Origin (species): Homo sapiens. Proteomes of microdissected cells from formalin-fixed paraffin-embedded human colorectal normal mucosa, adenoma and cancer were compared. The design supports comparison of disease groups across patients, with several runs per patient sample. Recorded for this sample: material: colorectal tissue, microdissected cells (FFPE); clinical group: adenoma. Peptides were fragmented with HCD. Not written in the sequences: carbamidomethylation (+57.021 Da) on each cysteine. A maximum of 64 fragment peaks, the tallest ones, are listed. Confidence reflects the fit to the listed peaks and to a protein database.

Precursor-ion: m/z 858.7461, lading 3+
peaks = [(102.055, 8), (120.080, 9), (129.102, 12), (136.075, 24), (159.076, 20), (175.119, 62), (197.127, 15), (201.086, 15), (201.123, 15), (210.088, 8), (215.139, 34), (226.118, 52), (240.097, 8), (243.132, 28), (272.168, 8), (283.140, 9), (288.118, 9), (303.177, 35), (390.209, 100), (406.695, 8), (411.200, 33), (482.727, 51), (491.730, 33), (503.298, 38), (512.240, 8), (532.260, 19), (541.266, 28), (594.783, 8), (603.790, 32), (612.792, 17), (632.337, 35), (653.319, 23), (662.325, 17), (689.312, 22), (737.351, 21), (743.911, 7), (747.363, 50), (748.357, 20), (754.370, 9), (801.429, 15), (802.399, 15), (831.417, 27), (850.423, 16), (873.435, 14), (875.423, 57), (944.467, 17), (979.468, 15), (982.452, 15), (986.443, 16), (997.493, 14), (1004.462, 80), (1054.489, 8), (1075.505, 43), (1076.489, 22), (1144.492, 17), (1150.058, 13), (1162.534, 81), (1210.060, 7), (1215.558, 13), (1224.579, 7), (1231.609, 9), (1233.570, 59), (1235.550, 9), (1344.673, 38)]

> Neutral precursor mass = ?
Neutral mass = 3 × (m/z − 1.00728) = 2573.216 Da.

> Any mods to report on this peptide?
No, there is none to report.

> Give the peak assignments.
y1: 175.119
y2: 303.177
y3: 390.209
y4: 503.298
y5: 632.337
y6: 747.363
y7: 875.423
y8: 1004.462
y9: 1075.505
y10: 1162.534
y11: 1233.570
b2: 243.132
b6: 653.319
b7: 754.370
b10: 997.493
y8-H2O: 986.443
y11-H2O: 1215.558
b7-NH3: 737.351
b13-H2O: 1224.579
a1: 102.055
a2: 215.139
internal TG: 159.076
internal AE: 201.086
internal LS: 201.123
internal PQ: 226.118
internal PQG: 283.140
internal SAE: 288.118
internal PQGQ: 411.200

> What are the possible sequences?
ELPQGQTGSVGTSVASAEQDELSQR [0.99]